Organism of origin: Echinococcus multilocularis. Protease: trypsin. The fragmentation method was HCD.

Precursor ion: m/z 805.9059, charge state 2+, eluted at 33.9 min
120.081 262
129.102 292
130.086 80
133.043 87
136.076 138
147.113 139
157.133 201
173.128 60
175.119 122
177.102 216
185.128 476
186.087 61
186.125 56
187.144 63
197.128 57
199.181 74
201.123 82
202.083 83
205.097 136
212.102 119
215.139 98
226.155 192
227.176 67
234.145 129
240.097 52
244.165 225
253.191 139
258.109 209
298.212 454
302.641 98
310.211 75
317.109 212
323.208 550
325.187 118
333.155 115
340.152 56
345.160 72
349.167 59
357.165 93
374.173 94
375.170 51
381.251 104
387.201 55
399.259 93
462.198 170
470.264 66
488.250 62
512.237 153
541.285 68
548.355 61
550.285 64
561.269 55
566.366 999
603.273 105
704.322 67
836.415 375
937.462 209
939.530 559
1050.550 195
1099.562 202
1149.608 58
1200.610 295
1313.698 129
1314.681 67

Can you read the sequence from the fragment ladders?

Converting the precursor at m/z 805.9059 (2+) to neutral mass gives 1609.797 Da.

y series (read from the C-terminus; start 19.018, water plus a proton):
y1 147.113: +128.095 = K
y2 234.145: +87.032 = S
y3 349.167: +115.022 = D
y4 512.237: +163.070 = Y
y? 836.415: +324.178 = residues not identified by this step
y? 937.462: +101.047 = T
y? 1050.550: +113.088 = L/I
y? 1149.608: +99.058 = V
Remainder from the last y ion to MH+: 461.20 = residues not identified by this step

Here is the b series, read from the N-terminus and starting from a proton (1.007):
b2 205.097: +204.090 = maybe F + G; order not shown
b3 333.155: +128.058 = Q
b4 462.198: +129.043 = E
b5 561.269: +99.071 = V
b? 1099.562: +538.293 = residues not identified by this step

Partial sequence: [204.090]QEVLT[324.178]YDSK. L is written for L/I.

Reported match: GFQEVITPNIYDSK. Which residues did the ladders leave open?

- GF: calculated 204.090, observed 204.090
- PNI: calculated 324.180, observed 324.178
Total: 1609.799 Da calculated, 1609.797 Da from the precursor.

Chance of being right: 99%
Peak assignments:
147.113,y1
234.145,y2
349.167,y3
512.237,y4
836.415,y7
937.462,y8
1050.550,y9
1149.608,y10
205.097,b2
333.155,b3
462.198,b4
561.269,b5
1099.562,b10
129.102,y1-H2O
130.086,y1-NH3
177.102,a2
325.187,internal PNI
470.264,internal QEVI
488.250,internal PNIY
603.273,internal PNIYD
120.081,F immonium
136.076,Y immonium